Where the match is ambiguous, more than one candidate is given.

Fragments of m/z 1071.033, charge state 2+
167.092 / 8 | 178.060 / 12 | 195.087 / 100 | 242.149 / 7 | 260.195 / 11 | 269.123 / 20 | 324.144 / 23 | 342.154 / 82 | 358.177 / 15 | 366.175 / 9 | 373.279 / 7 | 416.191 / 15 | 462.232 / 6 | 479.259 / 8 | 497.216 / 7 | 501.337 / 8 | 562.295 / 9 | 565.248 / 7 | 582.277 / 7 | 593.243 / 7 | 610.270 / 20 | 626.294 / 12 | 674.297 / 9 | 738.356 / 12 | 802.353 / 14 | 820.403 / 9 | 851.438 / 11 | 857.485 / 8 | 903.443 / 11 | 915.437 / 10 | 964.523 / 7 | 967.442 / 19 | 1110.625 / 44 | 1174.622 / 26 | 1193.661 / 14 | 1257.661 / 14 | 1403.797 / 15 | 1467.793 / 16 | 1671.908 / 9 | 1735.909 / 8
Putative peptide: GHFPGNPIM(+15.99)PGVC(+57.02)M(+15.99)IQIIK (highly likely, 90%)
Mods: oxidation on M9, carbamidomethylation on C13 and oxidation on M14
Calculated mass: 2140.0632 Da
Explained intensity: 80%
Backbone bonds with an ion: 8 of 18
Residues the ladder does not order: G1-H2, P4-N6, P7-I8, P10-I15, I18-K19
Ion assignments:
167.092 / 8 <a2> | 178.060 / 12 <unassigned> | 195.087 / 100 <b2> | 242.149 / 7 <int IQ> | 260.195 / 11 <y2> | 269.123 / 20 <int PGN> | 324.144 / 23 <b3-18> | 342.154 / 82 <b3> | 358.177 / 15 <int PIM(+15.99)> | 366.175 / 9 <int PGNP> | 373.279 / 7 <y3> | 416.191 / 15 <int FPGN> | 462.232 / 6 <unassigned> | 479.259 / 8 <int PGNPI> | 497.216 / 7 <unassigned> | 501.337 / 8 <y4> | 562.295 / 9 <unassigned> | 565.248 / 7 <unassigned> | 582.277 / 7 <a6> | 593.243 / 7 <b6-17> | 610.270 / 20 <b6> | 626.294 / 12 <int PGNPIM(+15.99)> | 674.297 / 9 <int PGVC(+57.02)M(+15.99)I> | 738.356 / 12 <unassigned> | 802.353 / 14 <unassigned> | 820.403 / 9 <b8> | 851.438 / 11 <unassigned> | 857.485 / 8 <y7-64> | 903.443 / 11 <b9-64> | 915.437 / 10 <unassigned> | 964.523 / 7 <unassigned> | 967.442 / 19 <b9> | 1110.625 / 44 <y10-64> | 1174.622 / 26 <y10> | 1193.661 / 14 <unassigned> | 1257.661 / 14 <y11-64> | 1403.797 / 15 <unassigned> | 1467.793 / 16 <y13-64> | 1671.908 / 9 <unassigned> | 1735.909 / 8 <y16-64>

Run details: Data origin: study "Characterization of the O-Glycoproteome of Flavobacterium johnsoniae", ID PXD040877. Material from Flavobacterium johnsoniae UW101 was analysed. Conditions of this sample: strain: UW101; material: soluble fraction; extract: SDS-PAGE gel bands, trypsin digest. Digestion: trypsin. Spectra were acquired on Orbitrap Fusion Lumos.